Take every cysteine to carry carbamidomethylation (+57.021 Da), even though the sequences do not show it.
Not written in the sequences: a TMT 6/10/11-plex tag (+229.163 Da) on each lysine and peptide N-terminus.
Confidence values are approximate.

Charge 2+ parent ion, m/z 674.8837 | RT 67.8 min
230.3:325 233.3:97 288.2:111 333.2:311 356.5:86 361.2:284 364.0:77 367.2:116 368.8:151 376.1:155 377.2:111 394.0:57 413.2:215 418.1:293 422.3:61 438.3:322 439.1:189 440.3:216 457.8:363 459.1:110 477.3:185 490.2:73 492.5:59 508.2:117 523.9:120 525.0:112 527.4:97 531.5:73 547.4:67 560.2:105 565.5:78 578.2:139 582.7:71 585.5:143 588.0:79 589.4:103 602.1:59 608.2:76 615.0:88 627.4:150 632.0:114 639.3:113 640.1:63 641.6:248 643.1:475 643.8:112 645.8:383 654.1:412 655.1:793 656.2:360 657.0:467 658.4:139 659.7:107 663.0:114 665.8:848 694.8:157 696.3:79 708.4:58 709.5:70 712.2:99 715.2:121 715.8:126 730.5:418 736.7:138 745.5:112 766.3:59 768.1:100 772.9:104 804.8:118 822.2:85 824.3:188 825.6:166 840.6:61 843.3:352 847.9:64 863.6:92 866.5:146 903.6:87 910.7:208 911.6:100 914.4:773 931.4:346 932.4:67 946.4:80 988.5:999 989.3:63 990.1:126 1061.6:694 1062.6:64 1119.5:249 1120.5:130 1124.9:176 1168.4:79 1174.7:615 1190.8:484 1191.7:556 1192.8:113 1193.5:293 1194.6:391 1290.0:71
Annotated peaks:
* 288.2 = y2
* 333.2 = a1
* 361.2 = b1
* 418.1 = b2
* 643.1 = b4
* 665.8 = parent-H2O^2
* 712.2 = b5-H2O
* 730.5 = b5
* 843.3 = b6
* 914.4 = b7
* 931.4 = y8
* 932.4 = y8+i
* 988.5 = y9
* 989.3 = y9+i
* 1061.6 = b8
* 1062.6 = b8+i
* 1174.7 = b9
Candidate: MGPQSLAFLR
Confidence: secure
Formula: C58[13C]4H102N15[15N]O15S
Theoretical neutral mass: 1347.7536 Da
Precursor mass error: -0.5 ppm
Share of listed intensity explained: 34%
Bond coverage: 8 of 9
From protein: E3 ISG15--protein ligase Herc6 (Herc6, F2Z461)
Protein positions: 511-520
Precursor neutral mass: 1347.753 Da
Order not shown by the fragments: P3-Q4

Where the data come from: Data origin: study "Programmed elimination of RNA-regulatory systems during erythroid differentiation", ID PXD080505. The study's record names Homo sapiens and Mus musculus. The study asks how the CTLH (GID) ubiquitin ligase complex, directed by YPEL5, eliminates RNA-regulatory proteins during late erythropoiesis. These runs are the 12 basic reversed-phase fractions of one TMT-multiplexed proteomics experiment on sorted blood reticulocytes, apparently comparing mice deficient in UBE2H or MAEA (CTLH pathway components) with controls. The protein sample was treated with trypsin for digestion. The spectra were recorded with CID fragmentation. Expect fragment mass errors of up to 0.5 m/z.